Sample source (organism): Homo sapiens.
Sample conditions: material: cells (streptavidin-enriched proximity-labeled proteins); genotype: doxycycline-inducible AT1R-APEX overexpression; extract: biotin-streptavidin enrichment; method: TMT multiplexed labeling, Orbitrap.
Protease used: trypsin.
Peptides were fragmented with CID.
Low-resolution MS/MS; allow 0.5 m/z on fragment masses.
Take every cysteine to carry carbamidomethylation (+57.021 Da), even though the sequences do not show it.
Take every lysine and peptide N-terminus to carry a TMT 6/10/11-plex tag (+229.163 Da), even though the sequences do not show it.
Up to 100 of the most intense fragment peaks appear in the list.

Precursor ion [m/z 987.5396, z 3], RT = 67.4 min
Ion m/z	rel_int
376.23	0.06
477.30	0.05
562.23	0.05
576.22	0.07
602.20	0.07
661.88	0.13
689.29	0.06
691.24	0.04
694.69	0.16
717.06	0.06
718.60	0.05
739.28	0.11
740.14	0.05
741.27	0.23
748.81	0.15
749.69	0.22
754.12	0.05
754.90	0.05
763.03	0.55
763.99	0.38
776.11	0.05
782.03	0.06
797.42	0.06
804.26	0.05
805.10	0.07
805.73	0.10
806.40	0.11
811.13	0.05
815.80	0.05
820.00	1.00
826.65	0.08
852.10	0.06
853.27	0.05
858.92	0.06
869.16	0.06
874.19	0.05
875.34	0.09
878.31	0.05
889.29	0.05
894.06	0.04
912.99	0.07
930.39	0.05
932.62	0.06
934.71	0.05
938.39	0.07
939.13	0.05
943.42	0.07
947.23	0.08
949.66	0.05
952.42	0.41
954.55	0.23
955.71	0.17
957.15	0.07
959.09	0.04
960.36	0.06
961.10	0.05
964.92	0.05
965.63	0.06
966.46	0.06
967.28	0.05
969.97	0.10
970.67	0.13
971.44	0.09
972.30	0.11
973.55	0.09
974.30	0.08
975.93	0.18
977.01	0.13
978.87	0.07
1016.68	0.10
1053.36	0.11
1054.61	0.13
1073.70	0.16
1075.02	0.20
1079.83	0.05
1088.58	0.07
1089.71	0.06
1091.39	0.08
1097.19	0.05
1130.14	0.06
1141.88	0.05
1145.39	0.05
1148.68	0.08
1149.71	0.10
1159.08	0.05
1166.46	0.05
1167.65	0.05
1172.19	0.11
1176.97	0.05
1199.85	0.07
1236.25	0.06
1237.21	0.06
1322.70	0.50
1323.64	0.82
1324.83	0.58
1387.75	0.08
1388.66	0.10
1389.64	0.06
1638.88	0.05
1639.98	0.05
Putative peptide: GLGFSIAGGVGN[Deamidated]QHIPGDNSIYVTK
Match confidence: 0.40
Runners-up: GLGFSIAGGVGNQHIPGDNSIYVTK selected as M+1 (0.35); GLGFSIAGGVGNQ[Deamidated]HIPGDNSIYVTK (0.20)
Observed mass: 2959.597 Da
Labelled peaks (top candidate): 376.23 is y1 | 477.30 is y2 | 661.88 is y10(2+) | 691.24 is b5 | 694.69 is b13(2+) | 739.28 is y4 | 740.14 is y4 13C | 763.03 is b14(2+) | 804.26 is b6 | 820.00 is b15(2+) | 875.34 is b7 | 954.55 is b18(2+) | 1053.36 is y7 | 1088.58 is b10 | 1145.39 is b11 | 1322.70 is y10 | 1388.66 is b13 | 1389.64 is b13 13C | 1638.88 is b15 | 1639.98 is b15 13C